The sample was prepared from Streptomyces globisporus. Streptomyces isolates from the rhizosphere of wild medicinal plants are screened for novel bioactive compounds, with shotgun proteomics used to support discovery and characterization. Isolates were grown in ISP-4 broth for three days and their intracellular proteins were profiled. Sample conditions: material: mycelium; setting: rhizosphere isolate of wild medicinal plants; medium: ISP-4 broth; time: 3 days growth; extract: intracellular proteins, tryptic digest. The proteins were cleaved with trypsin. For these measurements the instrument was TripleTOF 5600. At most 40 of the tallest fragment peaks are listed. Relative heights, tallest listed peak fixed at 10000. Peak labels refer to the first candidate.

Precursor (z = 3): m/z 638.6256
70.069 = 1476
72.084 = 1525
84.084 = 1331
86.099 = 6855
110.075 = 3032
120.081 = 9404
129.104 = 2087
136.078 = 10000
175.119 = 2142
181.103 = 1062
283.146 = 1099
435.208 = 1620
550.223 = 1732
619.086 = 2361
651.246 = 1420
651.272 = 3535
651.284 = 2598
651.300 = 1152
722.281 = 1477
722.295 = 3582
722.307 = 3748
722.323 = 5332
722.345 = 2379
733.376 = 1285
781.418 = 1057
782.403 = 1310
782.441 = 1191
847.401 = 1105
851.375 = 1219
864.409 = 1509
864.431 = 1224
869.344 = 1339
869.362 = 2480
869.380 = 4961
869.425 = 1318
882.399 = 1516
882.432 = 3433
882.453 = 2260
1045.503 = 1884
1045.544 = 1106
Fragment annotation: 175.12 [y1], 435.21 [y3], 550.22 [y4], 651.27 [y5], 722.31 [y6], 869.38 [y7], 882.43 [b8], 1045.50 [b9], 851.38 [y7-18], 864.43 [b8-18], 86.10 [imm L/I], 120.08 [imm F], 136.08 [imm Y]
ID: FDKGYISAYFATDMER
Estimated probability: 0.90
Also possible: n/a
Monoisotopic mass: 1912.8665 Da
Precursor mass error: -6.0 ppm
Bonds covered: 7 of 15
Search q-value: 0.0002
Source protein: Chaperonin GroEL (groL, A0A423V5M7)
Neutral mass: 1912.855 Da
Order not shown by the fragments: F1-A8, M14-E15